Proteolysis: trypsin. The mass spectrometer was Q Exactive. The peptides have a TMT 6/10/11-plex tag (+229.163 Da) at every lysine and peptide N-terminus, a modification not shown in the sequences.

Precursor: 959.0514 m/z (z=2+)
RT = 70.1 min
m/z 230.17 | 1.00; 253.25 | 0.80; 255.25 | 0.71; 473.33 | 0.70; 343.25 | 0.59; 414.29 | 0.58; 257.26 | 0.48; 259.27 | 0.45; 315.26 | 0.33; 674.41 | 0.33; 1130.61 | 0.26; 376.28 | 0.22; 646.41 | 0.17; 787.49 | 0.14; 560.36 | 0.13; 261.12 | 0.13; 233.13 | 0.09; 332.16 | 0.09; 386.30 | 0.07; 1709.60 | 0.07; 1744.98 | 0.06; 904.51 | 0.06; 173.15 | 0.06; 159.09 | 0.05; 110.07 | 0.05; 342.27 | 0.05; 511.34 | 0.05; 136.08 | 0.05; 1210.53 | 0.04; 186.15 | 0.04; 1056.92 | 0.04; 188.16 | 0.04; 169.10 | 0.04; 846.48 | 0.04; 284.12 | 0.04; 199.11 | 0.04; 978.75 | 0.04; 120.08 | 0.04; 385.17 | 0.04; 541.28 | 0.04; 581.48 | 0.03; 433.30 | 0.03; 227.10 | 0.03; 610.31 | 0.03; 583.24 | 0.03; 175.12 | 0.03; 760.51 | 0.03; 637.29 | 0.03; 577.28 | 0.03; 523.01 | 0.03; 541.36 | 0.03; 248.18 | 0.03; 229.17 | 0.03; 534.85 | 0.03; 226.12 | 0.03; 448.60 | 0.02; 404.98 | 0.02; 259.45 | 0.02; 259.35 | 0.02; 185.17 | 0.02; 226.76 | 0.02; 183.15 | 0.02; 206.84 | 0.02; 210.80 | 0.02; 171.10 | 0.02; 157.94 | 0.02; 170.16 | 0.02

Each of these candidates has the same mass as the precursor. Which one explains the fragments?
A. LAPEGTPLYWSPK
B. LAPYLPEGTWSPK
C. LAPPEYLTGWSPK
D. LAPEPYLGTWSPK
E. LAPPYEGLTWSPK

The answer is B.

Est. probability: 99%
Peaks accounted for:
376.28 → y1
473.33 → y2
560.36 → y3
904.51 → y6
1130.61 → y8
343.25 → b1
414.29 → b2
511.34 → b3
674.41 → b4
787.49 → b5
315.26 → a1
386.30 → a2
646.41 → a4
284.12 → internal PEG
332.16 → internal APY
385.17 → internal PEGT
136.08 → Imm-Y
159.09 → Imm-W
230.17 → intact tag